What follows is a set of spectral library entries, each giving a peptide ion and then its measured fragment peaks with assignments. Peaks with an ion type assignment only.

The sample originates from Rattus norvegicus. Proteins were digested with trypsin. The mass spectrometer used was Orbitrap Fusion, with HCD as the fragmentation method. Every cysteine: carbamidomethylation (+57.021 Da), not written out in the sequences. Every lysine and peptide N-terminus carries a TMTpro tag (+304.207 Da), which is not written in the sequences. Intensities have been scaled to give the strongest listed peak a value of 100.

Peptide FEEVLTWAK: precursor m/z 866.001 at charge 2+
```
mz: 1280.683, ab: 8, label: b8
mz: 1279.723, ab: 6, label: y8
mz: 1191.635, ab: 10, label: b7-H2O
mz: 1023.566, ab: 33, label: b6
mz: 1021.636, ab: 9, label: y6
mz: 1005.556, ab: 36, label: b6-H2O
mz: 995.573, ab: 3, label: a6
mz: 922.568, ab: 27, label: y5
mz: 922.519, ab: 51, label: b5
mz: 894.522, ab: 7, label: a5
mz: 856.997, ab: 6, label: parent-H2O²⁺
mz: 809.483, ab: 44, label: y4
mz: 809.436, ab: 75, label: b4
mz: 781.441, ab: 15, label: a4
mz: 710.367, ab: 100, label: b3
mz: 708.436, ab: 44, label: y3
mz: 682.372, ab: 21, label: a3
mz: 581.325, ab: 36, label: b2
mz: 553.330, ab: 8, label: a2
mz: 522.357, ab: 54, label: y2
mz: 452.283, ab: 36, label: b1
mz: 451.320, ab: 83, label: y1
mz: 424.288, ab: 23, label: a1
mz: 305.214, ab: 42, label: intact tag
mz: 288.135, ab: 3, label: internal TW
mz: 259.092, ab: 4, label: internal EE
mz: 159.092, ab: 8, label: imm W
mz: 120.081, ab: 5, label: imm F
```
Certainty: 99%

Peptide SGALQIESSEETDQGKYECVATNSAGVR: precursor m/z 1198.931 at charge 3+
```
mz: 1192.925, ab: 36, label: parent-H2O³⁺
mz: 1034.504, ab: 37, label: y10
mz: 972.497, ab: 46, label: y15²⁺
mz: 908.469, ab: 37, label: y14²⁺
mz: 874.533, ab: 58, label: b6
mz: 775.406, ab: 85, label: y8
mz: 761.447, ab: 100, label: b5
mz: 704.367, ab: 40, label: y7
mz: 633.388, ab: 41, label: b4
mz: 520.305, ab: 75, label: b3
mz: 489.276, ab: 42, label: y5
mz: 449.270, ab: 32, label: b2
mz: 392.247, ab: 40, label: b1
mz: 331.209, ab: 35, label: y3
mz: 305.215, ab: 92, label: intact tag
mz: 175.119, ab: 58, label: y1
```
Certainty: 99%

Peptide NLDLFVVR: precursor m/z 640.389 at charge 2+
```
mz: 1006.588, ab: 9, label: b6
mz: 907.520, ab: 30, label: b5
mz: 861.520, ab: 4, label: y7
mz: 760.453, ab: 32, label: b4
mz: 748.436, ab: 5, label: y6
mz: 647.368, ab: 40, label: b3
mz: 633.408, ab: 100, label: y5
mz: 532.343, ab: 4, label: b2
mz: 520.324, ab: 6, label: y4
mz: 419.257, ab: 14, label: b1
mz: 373.256, ab: 6, label: y3
mz: 360.228, ab: 5, label: internal LFV
mz: 305.215, ab: 20, label: intact tag
mz: 274.187, ab: 7, label: y2
mz: 257.161, ab: 13, label: y2-NH3
mz: 175.119, ab: 66, label: y1
mz: 158.092, ab: 10, label: y1-NH3
mz: 157.108, ab: 4, label: y1-H2O
mz: 120.081, ab: 31, label: imm F
```
Certainty: 99%

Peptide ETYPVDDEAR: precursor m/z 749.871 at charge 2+
```
mz: 1124.542, ab: 8, label: b7
mz: 1065.484, ab: 24, label: y9
mz: 1009.515, ab: 7, label: b6
mz: 964.436, ab: 7, label: y8
mz: 894.491, ab: 5, label: b5
mz: 801.373, ab: 23, label: y7
mz: 784.347, ab: 12, label: y7-NH3
mz: 698.368, ab: 43, label: b3
mz: 680.356, ab: 8, label: b3-H2O
mz: 670.373, ab: 16, label: a3
mz: 627.262, ab: 5, label: internal PVDDEA
mz: 605.252, ab: 6, label: y5
mz: 588.226, ab: 8, label: y5-NH3
mz: 556.225, ab: 10, label: internal PVDDE
mz: 535.305, ab: 25, label: b2
mz: 517.294, ab: 5, label: b2-H2O
mz: 490.225, ab: 100, label: y4
mz: 473.199, ab: 7, label: y4-NH3
mz: 434.257, ab: 34, label: b1
mz: 427.182, ab: 20, label: internal PVDD
mz: 406.262, ab: 19, label: a1
mz: 375.199, ab: 82, label: y3
mz: 360.104, ab: 5, label: internal DDE
mz: 357.188, ab: 6, label: y3-H2O
mz: 312.155, ab: 13, label: internal PVD
mz: 305.214, ab: 20, label: intact tag
mz: 246.156, ab: 86, label: y2
mz: 229.130, ab: 9, label: y2-NH3
mz: 197.128, ab: 6, label: internal PV
mz: 175.119, ab: 49, label: y1
mz: 169.134, ab: 6, label: internal PV-CO
mz: 158.092, ab: 13, label: y1-NH3
```
Certainty: 99%

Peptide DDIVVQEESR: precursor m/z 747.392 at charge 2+
```
mz: 1232.638, ab: 7, label: b8
mz: 1103.588, ab: 7, label: b7
mz: 1074.541, ab: 79, label: y9
mz: 1057.517, ab: 7, label: y9-NH3
mz: 974.547, ab: 10, label: b6
mz: 959.515, ab: 92, label: y8
mz: 846.489, ab: 30, label: b5
mz: 846.431, ab: 21, label: y7
mz: 738.386, ab: 13, label: parent-H2O²⁺
mz: 648.352, ab: 64, label: b3
mz: 648.294, ab: 16, label: y5
mz: 631.267, ab: 10, label: y5-NH3
mz: 535.268, ab: 73, label: b2
mz: 520.236, ab: 15, label: y4
mz: 420.241, ab: 24, label: b1
mz: 391.194, ab: 40, label: y3
mz: 387.151, ab: 7, label: internal QEE
mz: 357.177, ab: 9, label: internal VQE
mz: 328.187, ab: 7, label: internal DIV
mz: 305.214, ab: 33, label: intact tag
mz: 262.151, ab: 100, label: y2
mz: 258.108, ab: 14, label: internal QE
mz: 245.124, ab: 15, label: y2-NH3
mz: 228.134, ab: 13, label: internal VQ
mz: 175.119, ab: 56, label: y1
mz: 158.092, ab: 23, label: y1-NH3
```
Certainty: 99%

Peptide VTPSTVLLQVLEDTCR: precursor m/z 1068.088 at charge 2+
```
mz: 1731.887, ab: 4, label: y15
mz: 1630.842, ab: 8, label: y14
mz: 1133.561, ab: 7, label: y9
mz: 1115.698, ab: 7, label: b8
mz: 1059.583, ab: 9, label: parent-NH3²⁺
mz: 1020.476, ab: 5, label: y8
mz: 1002.614, ab: 10, label: b7
mz: 892.420, ab: 6, label: y7
mz: 889.529, ab: 11, label: b6
mz: 793.349, ab: 6, label: y6
mz: 790.462, ab: 5, label: b5
mz: 776.318, ab: 4, label: y6-NH3
mz: 772.452, ab: 5, label: b5-H2O
mz: 680.268, ab: 6, label: y5
mz: 551.223, ab: 12, label: y4
mz: 534.198, ab: 4, label: y4-NH3
mz: 505.330, ab: 47, label: b2
mz: 436.197, ab: 55, label: y3
mz: 404.282, ab: 100, label: b1
mz: 385.208, ab: 5, label: internal PSTV
mz: 376.288, ab: 51, label: a1
mz: 335.149, ab: 4, label: y2
mz: 318.123, ab: 10, label: y2-NH3
mz: 305.214, ab: 32, label: intact tag
mz: 242.149, ab: 4, label: internal LQ
mz: 199.107, ab: 3, label: internal TP
mz: 175.119, ab: 18, label: y1
```
Certainty: 99%